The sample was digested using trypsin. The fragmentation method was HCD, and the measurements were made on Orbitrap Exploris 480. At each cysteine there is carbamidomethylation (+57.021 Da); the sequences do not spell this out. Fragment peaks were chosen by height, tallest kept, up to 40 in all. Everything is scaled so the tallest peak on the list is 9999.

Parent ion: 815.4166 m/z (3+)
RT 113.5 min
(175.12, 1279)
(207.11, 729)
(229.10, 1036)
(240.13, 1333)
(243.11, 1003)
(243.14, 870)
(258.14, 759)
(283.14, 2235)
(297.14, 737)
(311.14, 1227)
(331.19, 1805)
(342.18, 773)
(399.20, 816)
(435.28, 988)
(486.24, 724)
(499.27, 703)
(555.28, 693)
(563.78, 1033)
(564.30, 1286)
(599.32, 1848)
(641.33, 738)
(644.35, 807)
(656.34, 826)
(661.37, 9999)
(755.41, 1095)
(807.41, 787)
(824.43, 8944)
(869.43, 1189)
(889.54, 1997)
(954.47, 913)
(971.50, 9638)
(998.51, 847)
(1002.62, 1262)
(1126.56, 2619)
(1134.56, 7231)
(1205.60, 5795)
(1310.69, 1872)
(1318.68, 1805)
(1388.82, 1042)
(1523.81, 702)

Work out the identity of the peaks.
175.12 y1 +R
435.28 y3 +LF
661.37 y5 +PE
331.19 y5(2+)
824.43 y6 +Y
971.50 y7 +F
1134.56 y8 +Y
1205.60 y9 +A
1318.68 y10 +L
258.14 b2 +KE
486.24 b4 +PM
599.32 b5 +I
656.34 b6 +G
755.41 b7 +V
499.27 b9(2+) +NQ
1126.56 b10 +E
563.78 b10(2+)
1310.69 b12 +LA
644.35 y5-NH3
807.41 y6-NH3
954.47 y7-NH3
240.13 b2-H2O
555.28 b10-NH3(2+)
229.10 int PM
243.11 int NQ
243.14 int EL
283.14 int YF-CO
311.14 int YF
342.18 int PMI

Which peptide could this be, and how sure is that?
* KEPMIGVNQELAYFYPELFR - 0.99